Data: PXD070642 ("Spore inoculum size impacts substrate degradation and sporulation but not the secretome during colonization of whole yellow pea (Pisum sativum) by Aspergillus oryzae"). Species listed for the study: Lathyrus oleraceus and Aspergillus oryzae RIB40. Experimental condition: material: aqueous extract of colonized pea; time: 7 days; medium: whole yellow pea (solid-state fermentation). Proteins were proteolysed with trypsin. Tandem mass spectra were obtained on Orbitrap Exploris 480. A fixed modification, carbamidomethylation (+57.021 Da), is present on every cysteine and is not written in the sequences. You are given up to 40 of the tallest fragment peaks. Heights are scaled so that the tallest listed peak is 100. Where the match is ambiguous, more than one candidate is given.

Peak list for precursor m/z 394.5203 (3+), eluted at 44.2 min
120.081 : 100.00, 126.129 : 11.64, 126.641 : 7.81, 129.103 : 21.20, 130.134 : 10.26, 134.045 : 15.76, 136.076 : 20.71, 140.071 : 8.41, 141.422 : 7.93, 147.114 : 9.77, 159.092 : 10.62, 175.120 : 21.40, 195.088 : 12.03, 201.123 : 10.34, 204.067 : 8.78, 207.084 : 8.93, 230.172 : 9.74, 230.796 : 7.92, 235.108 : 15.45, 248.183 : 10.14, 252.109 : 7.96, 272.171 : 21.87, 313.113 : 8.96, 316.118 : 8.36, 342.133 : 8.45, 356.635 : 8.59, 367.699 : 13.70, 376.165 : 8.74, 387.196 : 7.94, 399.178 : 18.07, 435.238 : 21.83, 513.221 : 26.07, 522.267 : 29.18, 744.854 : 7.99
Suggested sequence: HGGFNFSYPR [confident]
Monoisotopic mass: 1180.5414 Da
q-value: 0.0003
Source protein: DNA, SC102 (AO090102000079, Q2UB76)
Taxon: Aspergillus oryzae
Precursor neutral mass: 1180.539 Da
Residues whose order the peaks leave open: H1-G2
Fragment assignments: 175.120 [y1], 272.171 [y2], 435.238 [y3], 522.267 [y4], 195.088 [b2], 252.109 [b3], 399.178 [b4], 513.221 [b5], 235.108 [internal FS], 120.081 [F immonium], 136.076 [Y immonium]